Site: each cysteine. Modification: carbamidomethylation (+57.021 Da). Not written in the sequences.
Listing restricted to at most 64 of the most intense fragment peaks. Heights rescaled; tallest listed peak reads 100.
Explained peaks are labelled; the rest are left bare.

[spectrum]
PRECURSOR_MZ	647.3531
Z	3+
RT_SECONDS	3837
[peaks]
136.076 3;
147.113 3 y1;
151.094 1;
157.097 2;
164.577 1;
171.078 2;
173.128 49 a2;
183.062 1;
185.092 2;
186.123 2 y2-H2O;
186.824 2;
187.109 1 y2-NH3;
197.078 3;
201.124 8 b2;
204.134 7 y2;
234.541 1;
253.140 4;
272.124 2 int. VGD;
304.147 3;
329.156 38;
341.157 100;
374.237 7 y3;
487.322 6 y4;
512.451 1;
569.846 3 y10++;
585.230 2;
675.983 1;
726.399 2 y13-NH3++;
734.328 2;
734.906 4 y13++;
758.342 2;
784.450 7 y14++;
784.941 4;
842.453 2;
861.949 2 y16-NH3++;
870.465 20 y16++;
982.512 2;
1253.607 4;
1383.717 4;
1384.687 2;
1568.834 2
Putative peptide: TVGDVNTDRPGLLDLK[Acetyl]GK
Confidence: probable
Runners-up: none
Precursor error: +0.0 ppm
Backbone bonds with an ion: 8 of 17
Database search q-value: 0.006
Protein: Acyl-CoA-binding protein (Dbi, P31786)
Protein's organism: Mus musculus
Observed mass: 1939.037 Da
Stretches of unproven order: T1-V2, G3-D4, N6-D8, R9-D14

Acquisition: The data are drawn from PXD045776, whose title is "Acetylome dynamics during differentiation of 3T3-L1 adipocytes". Origin (species): Mus musculus. Recorded for this sample: strain: 3T3-L1; material: differentiating adipocyte cells; extract: acetyl-lysine peptide immunoaffinity enrichment. Digestion of the proteins employed trypsin. Acquired on Q Exactive HF.